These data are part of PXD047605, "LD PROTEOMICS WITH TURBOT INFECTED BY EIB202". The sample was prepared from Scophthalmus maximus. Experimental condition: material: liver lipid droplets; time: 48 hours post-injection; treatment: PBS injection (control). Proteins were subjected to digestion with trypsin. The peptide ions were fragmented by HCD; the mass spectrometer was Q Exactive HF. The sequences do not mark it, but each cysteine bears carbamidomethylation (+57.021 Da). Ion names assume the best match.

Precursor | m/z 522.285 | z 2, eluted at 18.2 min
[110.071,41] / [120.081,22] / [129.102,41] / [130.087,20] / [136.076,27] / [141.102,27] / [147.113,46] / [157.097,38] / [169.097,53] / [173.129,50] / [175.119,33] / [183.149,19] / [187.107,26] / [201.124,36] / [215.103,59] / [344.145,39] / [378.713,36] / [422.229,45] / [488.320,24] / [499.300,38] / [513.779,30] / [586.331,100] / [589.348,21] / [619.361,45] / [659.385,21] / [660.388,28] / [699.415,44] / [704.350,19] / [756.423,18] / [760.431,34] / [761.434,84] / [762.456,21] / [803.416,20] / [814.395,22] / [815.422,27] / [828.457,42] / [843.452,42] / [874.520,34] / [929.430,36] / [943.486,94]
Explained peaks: 110.071: imm. H; 173.129: a2+; 175.119: y1+; 201.124: b2+; 378.713: y6++; 422.229: y7++; 488.320: y4+; 513.779: p-NH3++; 619.361: y5+; 756.423: y6+; 843.452: y7+
Top hit: SLSHMLTVR 0.99
Mods: none | Precursor neutral mass: 1042.555 Da